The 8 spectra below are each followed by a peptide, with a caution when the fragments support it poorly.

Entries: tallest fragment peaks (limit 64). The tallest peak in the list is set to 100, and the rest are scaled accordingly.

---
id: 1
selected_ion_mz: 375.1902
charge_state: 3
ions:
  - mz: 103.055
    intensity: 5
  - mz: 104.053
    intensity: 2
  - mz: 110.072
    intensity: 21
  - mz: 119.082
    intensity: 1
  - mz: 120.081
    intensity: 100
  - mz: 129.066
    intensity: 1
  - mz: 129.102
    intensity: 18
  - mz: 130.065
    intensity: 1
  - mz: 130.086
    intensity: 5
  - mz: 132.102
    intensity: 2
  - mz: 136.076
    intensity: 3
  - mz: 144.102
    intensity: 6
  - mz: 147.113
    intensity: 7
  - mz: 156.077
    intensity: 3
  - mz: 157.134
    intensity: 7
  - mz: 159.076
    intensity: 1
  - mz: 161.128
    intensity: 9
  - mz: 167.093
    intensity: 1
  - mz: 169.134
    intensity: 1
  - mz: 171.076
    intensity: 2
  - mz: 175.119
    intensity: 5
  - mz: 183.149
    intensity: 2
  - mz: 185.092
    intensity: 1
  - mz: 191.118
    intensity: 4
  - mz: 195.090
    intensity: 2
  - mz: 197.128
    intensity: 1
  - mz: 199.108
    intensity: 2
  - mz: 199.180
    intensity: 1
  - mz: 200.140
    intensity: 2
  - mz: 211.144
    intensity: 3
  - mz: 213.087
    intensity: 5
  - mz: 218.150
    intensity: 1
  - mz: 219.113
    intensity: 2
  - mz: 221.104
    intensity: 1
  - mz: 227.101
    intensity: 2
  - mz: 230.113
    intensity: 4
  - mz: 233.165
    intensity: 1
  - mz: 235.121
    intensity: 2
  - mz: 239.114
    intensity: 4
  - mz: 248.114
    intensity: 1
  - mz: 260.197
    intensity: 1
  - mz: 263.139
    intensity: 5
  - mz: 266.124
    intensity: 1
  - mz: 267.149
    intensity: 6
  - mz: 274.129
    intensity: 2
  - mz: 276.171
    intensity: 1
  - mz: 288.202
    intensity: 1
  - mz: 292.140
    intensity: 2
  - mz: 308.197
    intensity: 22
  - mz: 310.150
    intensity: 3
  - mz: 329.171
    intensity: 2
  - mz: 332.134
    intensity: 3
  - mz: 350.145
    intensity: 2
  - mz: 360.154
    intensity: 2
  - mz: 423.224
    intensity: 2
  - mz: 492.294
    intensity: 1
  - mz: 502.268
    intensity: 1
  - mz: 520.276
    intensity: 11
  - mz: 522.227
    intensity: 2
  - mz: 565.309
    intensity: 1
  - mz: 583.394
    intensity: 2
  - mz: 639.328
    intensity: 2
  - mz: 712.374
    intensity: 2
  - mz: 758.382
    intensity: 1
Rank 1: unidentified
Precursor neutral mass: 1122.549 Da

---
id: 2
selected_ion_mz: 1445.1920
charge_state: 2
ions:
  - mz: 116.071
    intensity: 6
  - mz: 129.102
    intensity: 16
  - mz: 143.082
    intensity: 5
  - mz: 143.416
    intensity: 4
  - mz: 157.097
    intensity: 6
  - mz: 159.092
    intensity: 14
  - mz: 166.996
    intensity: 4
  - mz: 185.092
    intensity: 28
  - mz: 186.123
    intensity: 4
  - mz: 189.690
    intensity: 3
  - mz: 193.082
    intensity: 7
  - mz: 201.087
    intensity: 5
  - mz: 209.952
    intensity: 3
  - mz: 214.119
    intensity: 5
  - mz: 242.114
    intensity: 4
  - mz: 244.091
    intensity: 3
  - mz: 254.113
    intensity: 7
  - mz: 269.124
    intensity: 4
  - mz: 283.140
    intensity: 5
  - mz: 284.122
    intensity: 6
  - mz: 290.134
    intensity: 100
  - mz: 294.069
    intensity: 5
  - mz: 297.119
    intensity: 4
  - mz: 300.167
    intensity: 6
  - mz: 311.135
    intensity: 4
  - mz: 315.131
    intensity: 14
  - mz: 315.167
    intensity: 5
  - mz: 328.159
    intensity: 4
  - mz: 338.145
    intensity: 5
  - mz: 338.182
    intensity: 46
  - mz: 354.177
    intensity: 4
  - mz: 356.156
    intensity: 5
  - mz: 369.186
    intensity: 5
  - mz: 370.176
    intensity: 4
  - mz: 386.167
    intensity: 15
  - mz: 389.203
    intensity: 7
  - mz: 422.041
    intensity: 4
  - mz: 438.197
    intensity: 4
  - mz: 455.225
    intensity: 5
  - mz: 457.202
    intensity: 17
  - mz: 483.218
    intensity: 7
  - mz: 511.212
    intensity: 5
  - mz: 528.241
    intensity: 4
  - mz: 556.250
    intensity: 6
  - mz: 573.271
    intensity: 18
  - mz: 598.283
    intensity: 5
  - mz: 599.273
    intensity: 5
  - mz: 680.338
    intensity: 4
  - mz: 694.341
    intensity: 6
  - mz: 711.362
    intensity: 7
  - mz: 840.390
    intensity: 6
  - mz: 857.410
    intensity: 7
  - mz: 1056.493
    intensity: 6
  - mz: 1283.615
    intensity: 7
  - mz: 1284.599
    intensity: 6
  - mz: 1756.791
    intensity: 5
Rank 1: WSNGKPGETVNLSSANAAAAAENATSVPSS via the M+1 peak
Certainty: 0.55
Could also be: none
Precursor neutral mass: 2888.369 Da (M+1 peak)
Interpreted peaks:
193.082  y2
290.134  y3
389.203  y4
573.271  b5
1056.493  b10
1283.615  b12
857.410  b17++
556.250  b5-NH3
214.119  int AAA
284.122  int PGE
297.119  int AEN-H2O
300.167  int NGK
315.131  int AEN
315.167  int TVN
328.159  int ANAA
386.167  int AAEN
598.283  int PGETVN
159.092  imm. W

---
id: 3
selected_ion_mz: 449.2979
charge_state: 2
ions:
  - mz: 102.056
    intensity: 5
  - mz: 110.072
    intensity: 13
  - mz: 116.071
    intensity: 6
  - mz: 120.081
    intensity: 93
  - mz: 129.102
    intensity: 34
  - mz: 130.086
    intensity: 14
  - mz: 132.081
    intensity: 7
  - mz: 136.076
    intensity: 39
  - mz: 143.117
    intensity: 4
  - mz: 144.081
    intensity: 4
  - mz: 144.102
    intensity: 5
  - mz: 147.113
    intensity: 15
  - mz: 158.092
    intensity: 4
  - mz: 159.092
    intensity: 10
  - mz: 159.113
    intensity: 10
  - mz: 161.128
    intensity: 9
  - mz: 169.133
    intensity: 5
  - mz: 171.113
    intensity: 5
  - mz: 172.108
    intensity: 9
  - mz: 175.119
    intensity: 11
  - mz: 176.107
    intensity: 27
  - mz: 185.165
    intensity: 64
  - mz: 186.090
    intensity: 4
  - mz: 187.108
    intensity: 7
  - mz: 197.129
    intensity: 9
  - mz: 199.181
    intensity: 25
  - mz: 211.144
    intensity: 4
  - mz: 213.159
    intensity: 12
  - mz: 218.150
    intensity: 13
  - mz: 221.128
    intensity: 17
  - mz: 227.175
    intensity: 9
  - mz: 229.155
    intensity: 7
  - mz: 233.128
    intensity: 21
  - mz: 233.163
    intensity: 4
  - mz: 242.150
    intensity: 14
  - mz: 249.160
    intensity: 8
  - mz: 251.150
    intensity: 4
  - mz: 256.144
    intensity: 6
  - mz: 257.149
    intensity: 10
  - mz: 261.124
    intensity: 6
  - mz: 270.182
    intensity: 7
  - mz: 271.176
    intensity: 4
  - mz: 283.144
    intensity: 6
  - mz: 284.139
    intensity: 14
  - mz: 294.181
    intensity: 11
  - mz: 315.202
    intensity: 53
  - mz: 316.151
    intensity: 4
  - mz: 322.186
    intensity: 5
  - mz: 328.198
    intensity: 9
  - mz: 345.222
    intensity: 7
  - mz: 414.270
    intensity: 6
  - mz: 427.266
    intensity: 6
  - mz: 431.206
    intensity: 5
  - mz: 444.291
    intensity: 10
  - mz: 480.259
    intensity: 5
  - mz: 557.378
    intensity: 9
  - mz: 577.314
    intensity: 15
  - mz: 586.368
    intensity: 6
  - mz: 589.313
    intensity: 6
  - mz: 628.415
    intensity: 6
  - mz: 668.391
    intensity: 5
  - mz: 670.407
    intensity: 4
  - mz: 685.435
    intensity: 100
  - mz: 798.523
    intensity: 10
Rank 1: VIGALVGVR[+14.0157]
Certainty: 0.60
Could also be: none
Precursor neutral mass: 896.581 Da
Interpreted peaks:
345.222  y3
444.291  y4
557.378  y5
628.415  y6
685.435  y7
798.523  y8
213.159  b2
270.182  b3
172.108  y1-NH3
271.176  y2-NH3
328.198  y3-NH3
427.266  y4-NH3
185.165  a2
242.150  int IGA

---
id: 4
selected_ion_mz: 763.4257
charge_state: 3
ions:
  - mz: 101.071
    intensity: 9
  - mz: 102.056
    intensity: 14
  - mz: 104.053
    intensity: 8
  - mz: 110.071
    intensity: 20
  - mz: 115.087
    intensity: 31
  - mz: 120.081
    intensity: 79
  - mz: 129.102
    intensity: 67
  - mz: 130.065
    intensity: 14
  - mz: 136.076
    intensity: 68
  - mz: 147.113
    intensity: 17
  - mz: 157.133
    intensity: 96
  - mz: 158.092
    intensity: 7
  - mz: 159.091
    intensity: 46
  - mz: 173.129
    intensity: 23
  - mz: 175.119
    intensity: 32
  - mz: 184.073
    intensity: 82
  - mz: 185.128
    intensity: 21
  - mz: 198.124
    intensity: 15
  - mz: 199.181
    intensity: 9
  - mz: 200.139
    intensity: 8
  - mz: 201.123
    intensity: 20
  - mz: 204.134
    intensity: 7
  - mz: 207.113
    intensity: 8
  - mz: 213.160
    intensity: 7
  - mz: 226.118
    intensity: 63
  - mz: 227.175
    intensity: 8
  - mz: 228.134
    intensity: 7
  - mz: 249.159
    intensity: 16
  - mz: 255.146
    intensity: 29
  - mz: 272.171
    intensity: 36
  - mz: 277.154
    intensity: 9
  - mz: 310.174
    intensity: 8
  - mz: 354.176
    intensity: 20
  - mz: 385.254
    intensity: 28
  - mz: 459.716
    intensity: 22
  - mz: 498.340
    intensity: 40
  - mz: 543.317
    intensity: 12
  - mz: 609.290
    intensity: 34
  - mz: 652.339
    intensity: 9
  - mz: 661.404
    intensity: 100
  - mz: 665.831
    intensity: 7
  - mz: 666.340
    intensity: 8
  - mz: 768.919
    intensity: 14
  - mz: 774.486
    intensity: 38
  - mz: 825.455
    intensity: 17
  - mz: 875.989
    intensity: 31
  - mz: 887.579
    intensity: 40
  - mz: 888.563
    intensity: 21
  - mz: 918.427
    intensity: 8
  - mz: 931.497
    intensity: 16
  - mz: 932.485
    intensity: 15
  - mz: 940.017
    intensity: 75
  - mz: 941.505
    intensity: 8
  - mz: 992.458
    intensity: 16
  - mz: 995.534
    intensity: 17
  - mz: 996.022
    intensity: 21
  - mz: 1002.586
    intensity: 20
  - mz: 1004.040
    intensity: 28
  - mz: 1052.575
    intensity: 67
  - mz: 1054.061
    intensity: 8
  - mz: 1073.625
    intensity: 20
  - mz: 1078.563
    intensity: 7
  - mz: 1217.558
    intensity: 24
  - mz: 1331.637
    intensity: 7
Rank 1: AIPQQTLAQELADLIYILPR with a sodium ion in place of a proton (+21.982 Da); the site is not settled
Certainty: 0.90
Could also be: none
Protein's organism: Neurospora crassa
Precursor neutral mass: 2287.255 Da
Interpreted peaks:
175.119  y1
272.171  y2
385.254  y3
498.340  y4
661.404  y5
774.486  y6
887.579  y7
1002.586  y8
1073.625  y9
768.919  y13++
825.455  y14++
875.989  y15++
940.017  y16++
1004.040  y17++
1052.575  y18++
185.128  b2
158.092  y1-NH3
255.146  y2-NH3
931.497  y16-NH3++
995.534  y17-NH3++
157.133  a2
198.124  int PQ-CO
199.181  int LI-CO
226.118  int PQ
227.175  int LI
249.159  int IY-CO
277.154  int IY
354.176  int PQQ
101.071  imm. Q
136.076  imm. Y

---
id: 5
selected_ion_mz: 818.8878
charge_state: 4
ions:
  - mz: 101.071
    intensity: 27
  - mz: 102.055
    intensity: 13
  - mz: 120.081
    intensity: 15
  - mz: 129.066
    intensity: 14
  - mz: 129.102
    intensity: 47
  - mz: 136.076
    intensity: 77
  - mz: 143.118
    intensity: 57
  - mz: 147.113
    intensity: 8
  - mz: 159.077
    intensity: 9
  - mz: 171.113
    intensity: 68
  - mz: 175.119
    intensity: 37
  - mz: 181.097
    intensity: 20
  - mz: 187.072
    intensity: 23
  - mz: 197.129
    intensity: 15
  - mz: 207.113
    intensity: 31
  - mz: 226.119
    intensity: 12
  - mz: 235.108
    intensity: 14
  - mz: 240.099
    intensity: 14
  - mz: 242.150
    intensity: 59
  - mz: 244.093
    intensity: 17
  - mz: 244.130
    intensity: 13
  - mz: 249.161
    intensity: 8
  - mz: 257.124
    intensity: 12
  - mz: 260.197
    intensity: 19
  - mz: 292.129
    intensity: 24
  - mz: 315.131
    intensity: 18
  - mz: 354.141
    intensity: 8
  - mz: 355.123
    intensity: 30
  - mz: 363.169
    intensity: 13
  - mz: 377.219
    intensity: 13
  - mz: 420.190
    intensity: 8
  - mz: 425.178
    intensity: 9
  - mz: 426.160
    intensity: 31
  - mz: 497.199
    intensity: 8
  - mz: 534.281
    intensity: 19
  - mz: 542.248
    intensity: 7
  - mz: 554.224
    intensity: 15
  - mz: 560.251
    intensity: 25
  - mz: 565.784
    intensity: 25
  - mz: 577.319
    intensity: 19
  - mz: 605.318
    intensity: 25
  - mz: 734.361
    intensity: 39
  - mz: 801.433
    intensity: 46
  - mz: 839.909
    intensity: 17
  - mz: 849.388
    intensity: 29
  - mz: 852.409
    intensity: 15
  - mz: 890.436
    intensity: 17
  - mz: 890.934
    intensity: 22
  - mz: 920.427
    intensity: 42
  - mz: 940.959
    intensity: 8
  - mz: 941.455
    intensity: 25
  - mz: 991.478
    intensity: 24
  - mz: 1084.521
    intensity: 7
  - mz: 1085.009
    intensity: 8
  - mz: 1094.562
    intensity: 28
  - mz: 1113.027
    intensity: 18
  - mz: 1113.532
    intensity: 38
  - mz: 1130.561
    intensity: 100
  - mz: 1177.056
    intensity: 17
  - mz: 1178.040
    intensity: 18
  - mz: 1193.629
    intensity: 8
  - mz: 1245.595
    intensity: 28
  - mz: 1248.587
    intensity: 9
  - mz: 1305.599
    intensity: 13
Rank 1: GIAYQQDAAGAGGETTTGTFKDPLADEAAC[+57.0215]KR via the M+2 peak
Certainty: 0.80
Could also be: GIAYQQ[+0.9840]DAAGAGGETTTGTFKDPLADEAAC[+57.0215]KR via the M+1 peak (confidence 0.10); GIAYQ[+0.9840]QDAAGAGGETTTGTFKDPLADEAAC[+57.0215]KR via the M+1 peak (confidence 0.10)
Either deamidation, or the instrument picked a heavier isotope.
Protein's organism: Neurospora crassa
Precursor neutral mass: 3271.522 Da (M+2 peak)
Interpreted peaks (top candidate):
175.119  y1
534.281  y4
605.318  y5
734.361  y6
849.388  y7
920.427  y8
1130.561  y10
565.784  y10++
1245.595  y11
839.909  y15++
890.436  y16++
940.959  y17++
991.478  y18++
1084.521  y20++
1113.027  y21++
1177.056  y23++
1305.599  y26++
171.113  b2
242.150  b3
1113.532  y10-NH3
143.118  a2
129.066  int AG
159.077  int TG
187.072  int DA
207.113  int AY-CO
235.108  int AY
244.093  int QD
244.130  int KD
257.124  int QQ
292.129  int YQ
315.131  int QDA
363.169  int AYQ
377.219  int TFK
420.190  int YQQ
101.071  imm. Q
102.055  imm. E
120.081  imm. F
136.076  imm. Y
890.934  y16++ 13C
941.455  y17++ 13C

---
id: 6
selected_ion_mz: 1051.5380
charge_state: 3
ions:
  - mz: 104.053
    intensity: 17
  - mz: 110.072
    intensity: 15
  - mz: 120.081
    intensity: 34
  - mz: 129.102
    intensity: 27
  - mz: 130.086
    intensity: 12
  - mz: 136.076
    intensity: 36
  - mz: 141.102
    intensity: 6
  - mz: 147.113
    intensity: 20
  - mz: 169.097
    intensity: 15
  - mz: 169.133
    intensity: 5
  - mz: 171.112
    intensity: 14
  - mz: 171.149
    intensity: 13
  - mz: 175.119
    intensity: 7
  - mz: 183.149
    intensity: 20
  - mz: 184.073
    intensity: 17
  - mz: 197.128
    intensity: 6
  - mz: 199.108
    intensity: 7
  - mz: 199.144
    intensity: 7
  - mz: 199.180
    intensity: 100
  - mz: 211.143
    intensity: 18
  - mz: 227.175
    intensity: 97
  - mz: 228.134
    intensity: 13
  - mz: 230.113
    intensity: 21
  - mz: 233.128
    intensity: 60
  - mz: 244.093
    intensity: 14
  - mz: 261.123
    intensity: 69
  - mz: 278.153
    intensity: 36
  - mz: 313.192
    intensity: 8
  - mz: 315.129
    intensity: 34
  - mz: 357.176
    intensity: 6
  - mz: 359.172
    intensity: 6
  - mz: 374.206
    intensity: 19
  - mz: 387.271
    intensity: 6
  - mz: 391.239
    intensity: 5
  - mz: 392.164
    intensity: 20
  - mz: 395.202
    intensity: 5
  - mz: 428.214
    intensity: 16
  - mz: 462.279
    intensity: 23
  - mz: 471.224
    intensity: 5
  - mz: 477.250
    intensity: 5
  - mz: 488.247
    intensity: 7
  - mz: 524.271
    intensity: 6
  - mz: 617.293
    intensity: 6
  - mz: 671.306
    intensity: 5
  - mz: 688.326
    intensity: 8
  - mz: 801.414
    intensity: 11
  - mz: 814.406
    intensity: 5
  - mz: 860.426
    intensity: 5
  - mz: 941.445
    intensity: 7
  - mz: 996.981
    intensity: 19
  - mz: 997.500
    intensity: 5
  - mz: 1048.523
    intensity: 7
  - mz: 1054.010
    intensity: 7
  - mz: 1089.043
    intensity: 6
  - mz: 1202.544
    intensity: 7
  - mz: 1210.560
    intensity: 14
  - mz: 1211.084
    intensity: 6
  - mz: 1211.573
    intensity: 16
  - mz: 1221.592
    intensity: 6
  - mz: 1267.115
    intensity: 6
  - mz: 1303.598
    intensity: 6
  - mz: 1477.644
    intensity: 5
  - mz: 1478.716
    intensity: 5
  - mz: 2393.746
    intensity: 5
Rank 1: ILMPYINEAIIC[+57.0215]LETGVGDRDSIDAIMK via the M+2 peak
Certainty: 0.50
Could also be: ILMPYIN[+0.9840]EAIIC[+57.0215]LETGVGDRDSIDAIMK via the M+1 peak (confidence 0.35)
Either deamidation, or the instrument picked a heavier isotope.
Protein's organism: Neurospora crassa
Precursor neutral mass: 3151.592 Da (M+2 peak)
Interpreted peaks (top candidate):
147.113  y1
278.153  y2
391.239  y3
462.279  y4
860.426  y16++
996.981  y18++
1089.043  y20++
1267.115  y23++
227.175  b2
129.102  y1-H2O
130.086  y1-NH3
261.123  y2-NH3
374.206  y3-NH3
199.180  a2
228.134  int IN
244.093  int NE
315.129  int NEA
357.176  int INE
392.164  int MPY
428.214  int INEA
488.247  int PYIN
617.293  int PYINE
688.326  int PYINEA
104.053  imm. M
136.076  imm. Y

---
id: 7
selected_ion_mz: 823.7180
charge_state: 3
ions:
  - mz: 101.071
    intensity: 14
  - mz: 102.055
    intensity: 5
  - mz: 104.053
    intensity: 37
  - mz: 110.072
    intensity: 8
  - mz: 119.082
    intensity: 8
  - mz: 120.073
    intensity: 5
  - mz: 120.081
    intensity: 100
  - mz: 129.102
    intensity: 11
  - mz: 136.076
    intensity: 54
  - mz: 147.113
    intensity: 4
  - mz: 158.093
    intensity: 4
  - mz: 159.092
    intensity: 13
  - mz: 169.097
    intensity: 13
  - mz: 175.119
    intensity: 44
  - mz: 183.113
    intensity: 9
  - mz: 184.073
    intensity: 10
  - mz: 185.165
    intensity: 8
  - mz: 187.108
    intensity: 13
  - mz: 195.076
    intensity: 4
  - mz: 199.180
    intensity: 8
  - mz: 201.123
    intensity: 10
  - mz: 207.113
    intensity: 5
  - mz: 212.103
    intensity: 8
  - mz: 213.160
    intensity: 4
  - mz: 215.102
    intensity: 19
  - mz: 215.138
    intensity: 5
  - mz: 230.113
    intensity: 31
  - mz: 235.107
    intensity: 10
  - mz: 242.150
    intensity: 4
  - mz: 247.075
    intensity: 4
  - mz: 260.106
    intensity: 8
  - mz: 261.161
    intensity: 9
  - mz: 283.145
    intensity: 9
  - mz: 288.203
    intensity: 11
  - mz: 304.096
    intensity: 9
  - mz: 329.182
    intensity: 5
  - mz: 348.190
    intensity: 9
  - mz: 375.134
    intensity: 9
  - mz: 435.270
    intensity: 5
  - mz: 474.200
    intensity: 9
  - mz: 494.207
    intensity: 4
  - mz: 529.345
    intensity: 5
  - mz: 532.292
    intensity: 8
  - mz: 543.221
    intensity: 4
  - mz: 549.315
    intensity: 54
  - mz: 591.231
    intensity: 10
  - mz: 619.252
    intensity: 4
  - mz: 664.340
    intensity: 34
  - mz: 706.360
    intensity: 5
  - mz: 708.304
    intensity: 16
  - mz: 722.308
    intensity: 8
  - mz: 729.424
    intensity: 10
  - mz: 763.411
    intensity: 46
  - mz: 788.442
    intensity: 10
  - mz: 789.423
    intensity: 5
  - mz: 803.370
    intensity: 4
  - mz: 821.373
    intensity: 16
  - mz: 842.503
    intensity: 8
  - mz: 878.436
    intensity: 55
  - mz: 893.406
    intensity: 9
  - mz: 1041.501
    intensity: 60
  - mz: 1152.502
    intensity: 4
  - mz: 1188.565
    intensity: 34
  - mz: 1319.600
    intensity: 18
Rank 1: VDMGASFIVTQ[+0.9840]MFYDVDNFLR
Certainty: 0.55
Could also be: VDMGASFIVTQMFYDVDNFLR via the M+1 peak (confidence 0.35)
Either deamidation, or the instrument picked a heavier isotope.
Protein's organism: Neurospora crassa
Precursor neutral mass: 2468.132 Da
Interpreted peaks (top candidate):
175.119  y1
288.203  y2
435.270  y3
549.315  y4
664.340  y5
763.411  y6
878.436  y7
1041.501  y8
1188.565  y9
1319.600  y10
215.102  b2
474.200  b5
708.304  b7
158.093  y1-NH3
532.292  y4-NH3
543.221  b6-H2O
803.370  b8-H2O
187.108  a2
183.113  int VT-H2O
185.165  int IV-CO
201.123  int VT
207.113  int SF-CO
213.160  int IV
235.107  int SF
247.075  int DM
260.106  int MGA
261.161  int FI
304.096  int DMG
348.190  int SFI
375.134  int DMGA
104.053  imm. M
120.081  imm. F
136.076  imm. Y

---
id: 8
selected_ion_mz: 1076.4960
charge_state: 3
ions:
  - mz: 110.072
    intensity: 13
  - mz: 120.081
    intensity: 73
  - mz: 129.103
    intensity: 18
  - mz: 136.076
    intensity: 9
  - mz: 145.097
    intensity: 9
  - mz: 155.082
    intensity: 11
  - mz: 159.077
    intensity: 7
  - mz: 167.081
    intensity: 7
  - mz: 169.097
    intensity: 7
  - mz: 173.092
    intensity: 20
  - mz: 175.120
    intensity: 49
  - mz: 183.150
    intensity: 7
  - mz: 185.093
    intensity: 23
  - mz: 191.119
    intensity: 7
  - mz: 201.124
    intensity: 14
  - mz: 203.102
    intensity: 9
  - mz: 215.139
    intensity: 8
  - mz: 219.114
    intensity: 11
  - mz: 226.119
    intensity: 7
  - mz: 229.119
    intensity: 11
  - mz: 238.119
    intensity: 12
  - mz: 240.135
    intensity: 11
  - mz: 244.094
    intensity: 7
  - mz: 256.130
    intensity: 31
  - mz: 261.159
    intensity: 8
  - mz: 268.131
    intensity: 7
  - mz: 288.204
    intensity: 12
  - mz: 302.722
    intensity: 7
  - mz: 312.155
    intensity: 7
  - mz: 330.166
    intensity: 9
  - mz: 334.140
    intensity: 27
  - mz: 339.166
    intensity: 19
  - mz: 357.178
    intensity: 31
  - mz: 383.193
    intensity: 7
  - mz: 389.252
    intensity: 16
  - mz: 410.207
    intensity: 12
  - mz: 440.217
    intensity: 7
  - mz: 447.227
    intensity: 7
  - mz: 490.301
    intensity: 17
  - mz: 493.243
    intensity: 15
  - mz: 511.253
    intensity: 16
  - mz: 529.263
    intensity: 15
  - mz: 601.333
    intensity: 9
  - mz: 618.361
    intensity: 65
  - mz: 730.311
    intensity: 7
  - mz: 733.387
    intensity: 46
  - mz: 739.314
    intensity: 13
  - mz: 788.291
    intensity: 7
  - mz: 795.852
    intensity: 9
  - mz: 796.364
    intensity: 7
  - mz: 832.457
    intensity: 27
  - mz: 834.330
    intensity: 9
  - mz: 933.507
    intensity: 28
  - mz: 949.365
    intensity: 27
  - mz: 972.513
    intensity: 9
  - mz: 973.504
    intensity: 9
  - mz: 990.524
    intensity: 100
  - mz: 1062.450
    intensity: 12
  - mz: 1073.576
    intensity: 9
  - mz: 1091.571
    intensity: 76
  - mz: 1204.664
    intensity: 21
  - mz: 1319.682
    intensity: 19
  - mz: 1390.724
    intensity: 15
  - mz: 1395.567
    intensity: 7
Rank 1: ATTTAT[+79.9663]PPHNDSADDLFADLTGTVDQTTIR via the M+2 peak
Certainty: 0.80
Could also be: ATTTATPPHNDS[+79.9663]ADDLFADLTGTVDQTTIR via the M+2 peak (confidence 0.10)
Positional isomers that this scan does not fully resolve.
Protein's organism: Neurospora crassa
Precursor neutral mass: 3226.466 Da (M+2 peak)
Interpreted peaks (top candidate):
175.120  y1
288.204  y2
389.252  y3
490.301  y4
618.361  y5
733.387  y6
832.457  y7
933.507  y8
990.524  y9
1091.571  y10
1204.664  y11
1319.682  y12
1390.724  y13
173.092  b2
601.333  y5-NH3
972.513  y9-H2O
973.504  y9-NH3
155.082  b2-H2O
256.130  b3-H2O
357.178  b4-H2O
529.263  b6-H3PO4
739.314  b15-H3PO4++
795.852  b16-H3PO4++
145.097  a2
159.077  int SA
185.093  int TT-H2O
191.119  int FA-CO
201.124  int TV
203.102  int TT
215.139  int LT
219.114  int FA
229.119  int DL
244.094  int DQ
261.159  int LF
312.155  int DLT-H2O
330.166  int DLT
334.140  int FAD
447.227  int DLFA
110.072  imm. H
120.081  imm. F

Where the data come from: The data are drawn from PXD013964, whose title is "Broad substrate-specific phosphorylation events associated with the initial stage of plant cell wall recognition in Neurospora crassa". The analysed material came from Neurospora crassa. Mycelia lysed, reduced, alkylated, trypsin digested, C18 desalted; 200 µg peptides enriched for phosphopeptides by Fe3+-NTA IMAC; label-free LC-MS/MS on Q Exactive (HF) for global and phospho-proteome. The protease used was trypsin.